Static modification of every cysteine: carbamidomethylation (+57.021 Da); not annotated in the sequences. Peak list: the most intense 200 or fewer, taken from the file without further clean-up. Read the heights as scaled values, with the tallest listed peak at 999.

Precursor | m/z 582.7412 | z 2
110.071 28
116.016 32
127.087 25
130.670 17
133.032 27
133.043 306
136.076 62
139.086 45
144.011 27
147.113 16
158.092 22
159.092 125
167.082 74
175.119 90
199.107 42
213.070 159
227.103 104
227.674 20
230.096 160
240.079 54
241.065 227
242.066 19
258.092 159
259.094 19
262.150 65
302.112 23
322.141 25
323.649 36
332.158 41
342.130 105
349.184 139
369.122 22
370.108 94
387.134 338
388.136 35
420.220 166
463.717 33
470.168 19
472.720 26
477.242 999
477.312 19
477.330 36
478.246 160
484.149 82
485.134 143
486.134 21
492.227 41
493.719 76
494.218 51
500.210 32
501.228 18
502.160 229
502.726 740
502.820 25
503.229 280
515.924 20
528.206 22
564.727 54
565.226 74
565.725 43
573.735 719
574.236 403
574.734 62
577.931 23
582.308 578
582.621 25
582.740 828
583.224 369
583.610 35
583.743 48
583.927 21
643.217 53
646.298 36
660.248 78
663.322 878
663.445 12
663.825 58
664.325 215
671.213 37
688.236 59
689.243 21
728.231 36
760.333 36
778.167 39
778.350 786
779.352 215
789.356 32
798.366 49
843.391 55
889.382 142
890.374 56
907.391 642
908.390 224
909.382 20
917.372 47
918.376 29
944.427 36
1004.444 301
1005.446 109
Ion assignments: 175.12 y1+ | 262.15 y2+ | 349.18 y3+ | 420.22 y4+ | 477.24 y5+ | 663.32 y6+ | 778.35 y7+ | 907.39 y8+ | 1004.44 y9+ | 502.73 y9++ | 258.09 b2+ | 387.13 b3+ | 502.16 b4+ | 688.24 b5+ | 158.09 y1-NH3+ | 646.30 y6-NH3+ | 323.65 y6-NH3++ | 760.33 y7-H2O+ | 889.38 y8-H2O+ | 493.72 y9-H2O++ | 240.08 b2-H2O+ | 369.12 b3-H2O+ | 484.15 b4-H2O+ | 133.04 a1+ | 230.10 a2+ | 660.25 a5+ | 573.74 parent-H2O++ | 582.74 parent++ | 199.11 internal PE-CO | 227.10 internal PE | 302.11 internal DW | 342.13 internal PED | 528.21 internal PEDW | 159.09 immonium W | 259.09 b2+ isotope | 388.14 b3+ isotope | 478.25 y5+ isotope | 494.22 y9-H2O++ isotope | 503.23 y9++ isotope | 574.24 parent-H2O++ isotope | 574.73 parent-H2O++ 2nd isotope | 664.33 y6+ isotope | 689.24 b5+ isotope | 779.35 y7+ isotope | 908.39 y8+ isotope | 1005.45 y9+ isotope
Likeliest peptide: CPEDWGASSR, 0.99
Calculated mass: 1163.4666 Da; Cleavages seen: 9 of 9; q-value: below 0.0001; Protein match: Macrophage mannose receptor 1 (MRC1, P22897); Protein positions: 646-655; Neutral mass: 1163.468 Da

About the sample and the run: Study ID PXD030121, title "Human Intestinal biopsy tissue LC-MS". The sample derives from Homo sapiens. The sample: material: colon biopsy tissue; clinical group: severe ulcerative colitis; treatment: none (no infliximab history). Digestion of the proteins employed trypsin. The instrument was Orbitrap Exploris 480, and the fragmentation method was HCD.